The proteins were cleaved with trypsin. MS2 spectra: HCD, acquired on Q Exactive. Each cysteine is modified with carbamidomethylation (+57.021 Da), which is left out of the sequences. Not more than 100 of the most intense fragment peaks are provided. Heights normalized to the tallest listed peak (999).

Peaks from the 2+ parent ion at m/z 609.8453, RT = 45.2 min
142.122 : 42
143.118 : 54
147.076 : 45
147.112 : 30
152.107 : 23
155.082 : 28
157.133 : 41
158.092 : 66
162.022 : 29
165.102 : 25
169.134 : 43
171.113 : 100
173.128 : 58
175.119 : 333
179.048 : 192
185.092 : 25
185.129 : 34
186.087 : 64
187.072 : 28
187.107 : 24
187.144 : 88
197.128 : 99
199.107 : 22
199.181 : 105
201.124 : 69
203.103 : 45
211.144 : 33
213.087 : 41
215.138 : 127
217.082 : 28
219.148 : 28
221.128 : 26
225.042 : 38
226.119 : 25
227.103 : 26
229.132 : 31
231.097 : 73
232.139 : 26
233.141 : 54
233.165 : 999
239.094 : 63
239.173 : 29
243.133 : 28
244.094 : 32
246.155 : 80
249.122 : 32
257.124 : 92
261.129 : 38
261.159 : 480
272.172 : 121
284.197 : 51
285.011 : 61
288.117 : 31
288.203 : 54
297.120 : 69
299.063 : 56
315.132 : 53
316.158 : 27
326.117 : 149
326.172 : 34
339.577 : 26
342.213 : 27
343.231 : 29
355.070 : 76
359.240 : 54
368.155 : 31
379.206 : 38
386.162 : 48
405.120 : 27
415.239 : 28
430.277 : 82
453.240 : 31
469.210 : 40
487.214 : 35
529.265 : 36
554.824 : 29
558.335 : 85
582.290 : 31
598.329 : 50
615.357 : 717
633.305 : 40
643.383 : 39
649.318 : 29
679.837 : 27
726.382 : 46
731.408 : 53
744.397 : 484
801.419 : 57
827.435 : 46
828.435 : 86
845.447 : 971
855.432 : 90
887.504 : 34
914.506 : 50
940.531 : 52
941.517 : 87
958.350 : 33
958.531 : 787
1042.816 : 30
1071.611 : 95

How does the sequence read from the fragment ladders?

Converting the precursor at m/z 609.8453 (2+) to neutral mass gives 1217.676 Da.

y ladder as read from the C-terminus, with water plus a proton (19.018) as the base:
y1 175.119: +156.101 = R
y2 246.155: +71.036 = A
y3 359.240: +113.085 = L/I
y4 430.277: +71.037 = A
y5 558.335: +128.058 = Q
y6 615.357: +57.022 = G
y7 744.397: +129.040 = E
y8 845.447: +101.050 = T
y9 958.531: +113.084 = L/I
y10 1071.611: +113.080 = L/I
Whole peptide (MH+) minus the last y ion: 147.07 = F

Match = FLLTEGQAIAR, mass (calc.) = 1217.677 Da. These steps cannot tell L from I.

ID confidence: 0.99
Ions assigned:
157.133,int AI-CO
158.092,y(1)-NH3+
175.119,y(1)+
185.129,int AI
186.087,int GQ
187.072,int EG
187.144,int LT-CO
197.128,int LT-H2O
203.103,int TE-CO
213.087,int TE-H2O
215.138,int LT
229.132,y(2)-NH3+
231.097,int TE
233.165,a(2)+
246.155,y(2)+
257.124,int GQA
261.159,b(2)+
288.117,int TEG
297.120,int EGQ-H2O
315.132,int EGQ
342.213,y(3)-NH3+
359.240,y(3)+
430.277,y(4)+
558.335,y(5)+
598.329,y(6)-NH3+
615.357,y(6)+
726.382,y(7)-H2O+
744.397,y(7)+
827.435,y(8)-H2O+
845.447,y(8)+
958.531,y(9)+
1071.611,y(10)+